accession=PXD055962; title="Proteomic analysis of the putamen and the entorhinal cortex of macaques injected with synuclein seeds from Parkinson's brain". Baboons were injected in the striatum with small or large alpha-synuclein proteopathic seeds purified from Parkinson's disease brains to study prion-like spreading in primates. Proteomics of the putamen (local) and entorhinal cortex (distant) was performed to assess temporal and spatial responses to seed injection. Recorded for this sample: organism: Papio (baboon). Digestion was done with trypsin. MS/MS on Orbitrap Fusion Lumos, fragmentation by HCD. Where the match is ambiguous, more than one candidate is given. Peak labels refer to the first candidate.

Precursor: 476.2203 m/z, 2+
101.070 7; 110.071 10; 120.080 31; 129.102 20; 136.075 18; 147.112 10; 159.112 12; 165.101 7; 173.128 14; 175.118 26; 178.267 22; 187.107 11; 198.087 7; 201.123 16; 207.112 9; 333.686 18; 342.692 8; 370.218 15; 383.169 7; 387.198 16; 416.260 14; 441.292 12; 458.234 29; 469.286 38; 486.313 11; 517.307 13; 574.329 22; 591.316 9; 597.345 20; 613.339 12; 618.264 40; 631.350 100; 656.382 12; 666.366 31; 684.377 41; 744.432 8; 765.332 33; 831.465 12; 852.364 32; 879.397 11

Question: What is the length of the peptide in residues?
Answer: It has 8 residues.

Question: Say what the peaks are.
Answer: 175.118 [y1]; 387.198 [y3]; 458.234 [y4]; 618.264 [y5]; 765.332 [y6]; 383.169 [y6²⁺]; 852.364 [y7]; 187.107 [b2]; 159.112 [a2]; 120.080 [F immonium]

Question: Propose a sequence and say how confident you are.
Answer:
#1 VSFC[Carbamidomethyl]APDR: 0.99
Likely also present: RVGGVQSLGGTGALR/3 at m/z 476.61, with 370.218 [b4]; 416.260 [y4]; 469.286 [b5]; 517.307 [y5]; 574.329 [y6]; 597.345 [b6]; 631.350 [y7]; 684.377 [b7]; 744.432 [y8]; 831.465 [y9]